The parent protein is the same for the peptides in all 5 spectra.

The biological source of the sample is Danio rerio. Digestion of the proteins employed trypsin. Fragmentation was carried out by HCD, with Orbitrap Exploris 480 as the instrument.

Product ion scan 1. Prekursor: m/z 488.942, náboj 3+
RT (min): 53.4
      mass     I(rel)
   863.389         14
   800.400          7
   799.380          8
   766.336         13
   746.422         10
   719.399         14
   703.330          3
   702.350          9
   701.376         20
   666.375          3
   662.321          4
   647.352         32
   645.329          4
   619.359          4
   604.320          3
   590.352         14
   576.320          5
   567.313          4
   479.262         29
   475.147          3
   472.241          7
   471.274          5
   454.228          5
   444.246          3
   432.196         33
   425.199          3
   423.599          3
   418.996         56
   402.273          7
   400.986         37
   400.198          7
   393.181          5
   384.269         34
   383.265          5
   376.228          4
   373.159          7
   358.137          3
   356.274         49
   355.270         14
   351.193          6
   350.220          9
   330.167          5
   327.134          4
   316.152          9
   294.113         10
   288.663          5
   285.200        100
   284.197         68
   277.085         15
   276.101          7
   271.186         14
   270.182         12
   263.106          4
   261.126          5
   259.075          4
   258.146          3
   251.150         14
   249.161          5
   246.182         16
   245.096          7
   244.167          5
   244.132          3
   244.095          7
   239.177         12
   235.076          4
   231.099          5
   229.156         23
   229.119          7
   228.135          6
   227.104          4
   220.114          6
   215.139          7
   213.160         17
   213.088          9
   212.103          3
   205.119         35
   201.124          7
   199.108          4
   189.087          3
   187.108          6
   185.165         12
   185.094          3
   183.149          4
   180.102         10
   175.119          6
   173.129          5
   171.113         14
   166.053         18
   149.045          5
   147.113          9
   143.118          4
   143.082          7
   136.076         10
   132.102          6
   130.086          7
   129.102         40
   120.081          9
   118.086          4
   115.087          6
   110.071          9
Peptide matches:
* LHVEPAVETSGVKV - 0.99
Marked peaks: 647.352: b6, 479.262: b4, 229.156: y2-NH3, 246.182: y2, 719.399: y7, 251.150: b2, 590.352: y6, 746.422: b7, 110.071: H immonium, 350.220: b3, 402.273: y4, 351.193: y7-H2O++, 576.320: b5, 288.663: b5++, 173.129: y3++, 118.086: y1, 619.359: a6

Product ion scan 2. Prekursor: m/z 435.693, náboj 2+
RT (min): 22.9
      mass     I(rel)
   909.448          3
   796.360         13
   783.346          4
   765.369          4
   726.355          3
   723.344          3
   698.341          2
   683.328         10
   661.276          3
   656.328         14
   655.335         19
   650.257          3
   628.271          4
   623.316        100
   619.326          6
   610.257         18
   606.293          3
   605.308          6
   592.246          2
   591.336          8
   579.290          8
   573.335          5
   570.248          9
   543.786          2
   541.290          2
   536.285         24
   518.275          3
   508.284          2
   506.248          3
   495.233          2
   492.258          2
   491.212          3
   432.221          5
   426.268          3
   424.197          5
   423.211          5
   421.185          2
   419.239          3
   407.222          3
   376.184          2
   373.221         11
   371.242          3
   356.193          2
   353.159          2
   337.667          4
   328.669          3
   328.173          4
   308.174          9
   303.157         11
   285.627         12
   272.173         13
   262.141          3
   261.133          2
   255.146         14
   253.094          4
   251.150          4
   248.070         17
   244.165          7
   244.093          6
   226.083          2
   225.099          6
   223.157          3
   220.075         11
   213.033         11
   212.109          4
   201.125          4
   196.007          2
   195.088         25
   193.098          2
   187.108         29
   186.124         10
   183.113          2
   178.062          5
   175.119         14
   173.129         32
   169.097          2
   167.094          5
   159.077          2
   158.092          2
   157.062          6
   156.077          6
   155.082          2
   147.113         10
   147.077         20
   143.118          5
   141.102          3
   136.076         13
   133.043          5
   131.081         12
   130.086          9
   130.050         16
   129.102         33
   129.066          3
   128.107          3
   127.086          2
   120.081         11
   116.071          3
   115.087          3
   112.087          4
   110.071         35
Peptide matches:
* SC[Carbamidomethyl]SYTPR - 0.99
Marked peaks: 623.316: y5, 536.285: y4, 248.070: b2, 255.146: y2-NH3, 175.119: y1, 272.173: y2, 136.076: Y immonium, 303.157: y5-H2O++, 373.221: y3, 220.075: a2, 605.308: y5-H2O, 133.043: C(cam) immonium, 783.346: y6, 112.087: R-NH3 immonium, 518.275: y4-H2O, 606.293: y5-NH3, 356.193: y3-NH3, 158.092: y1-NH3

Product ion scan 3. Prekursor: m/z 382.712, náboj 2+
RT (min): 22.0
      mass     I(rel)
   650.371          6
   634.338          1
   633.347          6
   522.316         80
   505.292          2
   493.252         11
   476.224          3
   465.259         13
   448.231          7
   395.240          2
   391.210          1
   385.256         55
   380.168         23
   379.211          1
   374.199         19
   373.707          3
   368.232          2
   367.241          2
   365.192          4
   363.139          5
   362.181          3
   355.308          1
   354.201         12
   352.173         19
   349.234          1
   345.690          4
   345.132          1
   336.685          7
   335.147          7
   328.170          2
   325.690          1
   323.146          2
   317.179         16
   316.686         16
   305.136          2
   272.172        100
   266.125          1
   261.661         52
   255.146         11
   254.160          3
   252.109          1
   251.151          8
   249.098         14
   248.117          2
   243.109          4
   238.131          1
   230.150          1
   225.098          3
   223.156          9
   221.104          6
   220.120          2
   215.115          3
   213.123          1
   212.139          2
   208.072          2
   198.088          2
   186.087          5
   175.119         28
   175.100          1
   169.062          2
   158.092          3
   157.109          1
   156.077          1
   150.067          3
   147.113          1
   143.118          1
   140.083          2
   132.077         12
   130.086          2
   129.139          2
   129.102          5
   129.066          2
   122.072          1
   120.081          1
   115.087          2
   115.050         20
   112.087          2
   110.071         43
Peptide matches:
* GGQHIPR - 0.99
Marked peaks: 272.172: y2, 522.316: y4, 385.256: y3, 261.661: y4++, 110.071: H immonium, 175.119: y1, 380.168: b4, 115.050: b2, 352.173: a4, 374.199: precursor-NH3++, 317.179: y5-NH3++, 465.259: a5, 354.201: y6++, 493.252: b5, 255.146: y2-NH3, 223.156: int(HI-CO), 251.151: int(HI), 650.371: y5, 633.347: y5-NH3, 363.139: b4-NH3, 186.087: int(GQ), 345.690: y6-NH3++, 243.109: b3, 373.707: precursor-H2O++, 476.224: b5-NH3, 158.092: y1-NH3, 215.115: a3, 225.098: b3-H2O, 254.160: y2-H2O, 112.087: R-NH3 immonium, 323.146: int(GQH), 505.292: y4-NH3, 368.232: y3-NH3, 266.125: int(QH), 157.109: y1-H2O, 325.690: y5++, 379.211: int(QHI), 238.131: int(QH-CO)

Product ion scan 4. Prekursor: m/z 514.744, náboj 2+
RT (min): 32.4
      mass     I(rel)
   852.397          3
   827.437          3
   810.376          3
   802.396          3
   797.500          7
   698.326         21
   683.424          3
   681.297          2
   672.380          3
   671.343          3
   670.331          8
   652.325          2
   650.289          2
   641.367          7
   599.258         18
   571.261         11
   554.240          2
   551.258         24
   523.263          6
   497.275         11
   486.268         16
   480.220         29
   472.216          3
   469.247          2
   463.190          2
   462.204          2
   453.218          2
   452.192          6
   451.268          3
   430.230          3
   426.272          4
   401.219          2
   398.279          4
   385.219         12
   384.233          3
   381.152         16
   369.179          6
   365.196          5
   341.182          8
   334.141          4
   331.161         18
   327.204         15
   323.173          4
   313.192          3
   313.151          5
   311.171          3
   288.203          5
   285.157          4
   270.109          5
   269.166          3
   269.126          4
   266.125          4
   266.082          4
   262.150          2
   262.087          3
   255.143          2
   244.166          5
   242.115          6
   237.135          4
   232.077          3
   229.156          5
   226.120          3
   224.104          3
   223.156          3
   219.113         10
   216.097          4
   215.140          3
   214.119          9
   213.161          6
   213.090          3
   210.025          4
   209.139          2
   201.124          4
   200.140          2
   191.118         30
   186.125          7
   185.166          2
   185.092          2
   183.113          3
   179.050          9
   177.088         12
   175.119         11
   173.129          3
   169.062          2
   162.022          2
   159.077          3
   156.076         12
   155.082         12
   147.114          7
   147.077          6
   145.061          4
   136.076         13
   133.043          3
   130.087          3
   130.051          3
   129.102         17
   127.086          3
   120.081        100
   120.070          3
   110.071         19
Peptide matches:
* FADQHVPGSA - 0.98
Marked peaks: 120.081: F immonium, 191.118: a2, 480.220: int(DQHV), 698.326: b6, 110.071: H immonium, 331.161: y4, 599.258: b5, 381.152: int(DQH), 177.088: y2, 571.261: a5, 219.113: b2, 670.331: a6, 341.182: int(VPGS), 452.192: int(ADQH), 242.115: int(PGS), 313.151: y4-H2O, 365.196: int(QHV), 216.097: y3-H2O, 334.141: b3, 852.397: b8, 430.230: y5, 159.077: y2-H2O, 810.376: y8, 224.104: int(PGS-H2O), 681.297: b6-NH3, 462.204: b4

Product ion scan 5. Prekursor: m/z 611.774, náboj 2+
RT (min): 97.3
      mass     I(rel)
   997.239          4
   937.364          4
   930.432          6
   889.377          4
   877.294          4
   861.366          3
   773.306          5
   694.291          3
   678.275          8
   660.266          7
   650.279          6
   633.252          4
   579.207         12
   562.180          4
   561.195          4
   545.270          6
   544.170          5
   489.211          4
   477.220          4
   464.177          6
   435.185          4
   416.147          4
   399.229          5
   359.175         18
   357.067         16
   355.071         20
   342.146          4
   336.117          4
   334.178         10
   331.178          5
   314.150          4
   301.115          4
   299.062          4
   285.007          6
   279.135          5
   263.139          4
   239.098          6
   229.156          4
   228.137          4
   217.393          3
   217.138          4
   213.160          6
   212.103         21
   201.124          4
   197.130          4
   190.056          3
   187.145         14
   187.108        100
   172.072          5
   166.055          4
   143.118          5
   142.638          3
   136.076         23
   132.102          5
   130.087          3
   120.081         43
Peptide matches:
* YGDQDVPNFPA - 0.99
Marked peaks: 187.108: y2, 120.081: F immonium, 136.076: Y immonium, 212.103: int(PN), 359.175: int(PNF), 579.207: b5, 334.178: y3, 678.275: b6, 660.266: b6-H2O, 650.279: a6, 464.177: b4, 545.270: y5, 889.377: b8, 561.195: b5-H2O, 336.117: b3, 197.130: int(VP), 562.180: b5-NH3, 301.115: int(GDQ)

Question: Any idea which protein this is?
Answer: Filamin-A isoform X1 (flna, A0A8M3AYA1).